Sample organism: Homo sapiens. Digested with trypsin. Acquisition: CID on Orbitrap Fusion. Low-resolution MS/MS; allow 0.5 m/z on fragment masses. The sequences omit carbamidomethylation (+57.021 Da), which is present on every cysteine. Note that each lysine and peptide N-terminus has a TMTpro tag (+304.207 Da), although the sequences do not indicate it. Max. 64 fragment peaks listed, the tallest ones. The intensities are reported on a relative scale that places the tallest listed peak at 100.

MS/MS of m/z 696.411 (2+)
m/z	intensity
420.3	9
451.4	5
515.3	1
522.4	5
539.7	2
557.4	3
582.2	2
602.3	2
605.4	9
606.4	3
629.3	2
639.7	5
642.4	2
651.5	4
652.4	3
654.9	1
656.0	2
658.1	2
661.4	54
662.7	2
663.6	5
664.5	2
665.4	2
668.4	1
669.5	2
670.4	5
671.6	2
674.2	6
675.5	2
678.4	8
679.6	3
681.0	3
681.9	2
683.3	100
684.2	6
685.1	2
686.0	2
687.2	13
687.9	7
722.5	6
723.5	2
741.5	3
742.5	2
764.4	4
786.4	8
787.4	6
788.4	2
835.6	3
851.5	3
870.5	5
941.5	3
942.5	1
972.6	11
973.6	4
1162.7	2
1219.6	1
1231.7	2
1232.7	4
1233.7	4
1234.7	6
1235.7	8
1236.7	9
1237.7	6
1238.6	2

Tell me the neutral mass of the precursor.
It comes to 1390.807 Da, via (m/z − 1.00728) × 2.

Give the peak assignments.
y1 +K 451.4, y2 +A 522.4, y3 +E 651.5, y4 +A 722.5, y5 +L 835.6, y6 +H 972.6, b1 +D 420.3, b2 +H 557.4, b3 +L 670.4, b4 +A 741.5, b5 +E 870.5, b6 +A 941.5, precursor-H2O++ 687.2, b3 isotope 671.6, b4 isotope 742.5, b6 isotope 942.5, y6 isotope 973.6

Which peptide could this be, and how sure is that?
1. DHLAEAK	high, 99%

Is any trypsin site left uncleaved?
None were missed.